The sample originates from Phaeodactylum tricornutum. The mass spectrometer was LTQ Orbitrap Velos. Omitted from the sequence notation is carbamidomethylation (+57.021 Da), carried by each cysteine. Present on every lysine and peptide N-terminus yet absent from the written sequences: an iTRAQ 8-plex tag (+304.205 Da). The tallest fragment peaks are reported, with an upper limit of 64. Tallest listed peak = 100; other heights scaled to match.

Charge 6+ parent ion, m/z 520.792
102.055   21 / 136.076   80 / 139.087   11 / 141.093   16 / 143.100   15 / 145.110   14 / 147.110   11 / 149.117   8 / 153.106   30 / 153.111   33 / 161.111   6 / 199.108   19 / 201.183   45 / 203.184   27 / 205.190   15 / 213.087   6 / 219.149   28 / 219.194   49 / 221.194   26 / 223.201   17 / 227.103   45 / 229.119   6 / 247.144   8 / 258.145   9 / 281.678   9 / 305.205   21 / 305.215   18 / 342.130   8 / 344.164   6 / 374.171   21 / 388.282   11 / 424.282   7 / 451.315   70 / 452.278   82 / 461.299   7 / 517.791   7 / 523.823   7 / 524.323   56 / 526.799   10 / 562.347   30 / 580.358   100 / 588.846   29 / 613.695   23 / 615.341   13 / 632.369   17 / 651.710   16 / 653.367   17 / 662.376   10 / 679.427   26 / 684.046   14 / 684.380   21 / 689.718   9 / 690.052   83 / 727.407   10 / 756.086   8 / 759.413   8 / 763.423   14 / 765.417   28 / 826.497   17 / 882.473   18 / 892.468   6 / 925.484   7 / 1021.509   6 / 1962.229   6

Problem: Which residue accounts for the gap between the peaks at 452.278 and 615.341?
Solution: The interval measures 163.063 and matches tyrosine (Y), residue mass 163.063.

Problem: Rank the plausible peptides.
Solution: FYKEETKNDPEFVEK, very high, 99%

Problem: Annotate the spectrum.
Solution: 102.055 (E immonium) | 136.076 (Y immonium) | 199.108 (internal PE-CO) | 213.087 (internal DP) | 219.149 (internal FV-CO) | 227.103 (internal PE) | 229.119 (internal VE) | 247.144 (internal FV) | 281.678 (y2-H2O 2+) | 305.215 (cleaved tag) | 342.130 (internal DPE) | 374.171 (internal PEF) | 424.282 (a1) | 451.315 (y1) | 452.278 (b1) | 517.791 (prec-H2O 6+) | 524.323 (b3 2+) | 526.799 (y6 2+) | 562.347 (y2-H2O) | 580.358 (y2) | 588.846 (b4 2+) | 613.695 (b7 3+) | 615.341 (b2) | 651.710 (b8 3+) | 653.367 (b5 2+) | 662.376 (internal KND) | 679.427 (y3) | 690.052 (b9 3+) | 763.423 (internal TKND) | 765.417 (b11 3+) | 826.497 (y4)

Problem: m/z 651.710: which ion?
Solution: The ion observed at m/z 651.710 is b8 3+. It represents the first 8 residues (FYKEETKN), charge 3+.

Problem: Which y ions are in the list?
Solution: y1, y2, y3, y4 and y6.

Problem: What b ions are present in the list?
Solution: b1, b2, b3, b4, b5, b7, b8, b9 and b11.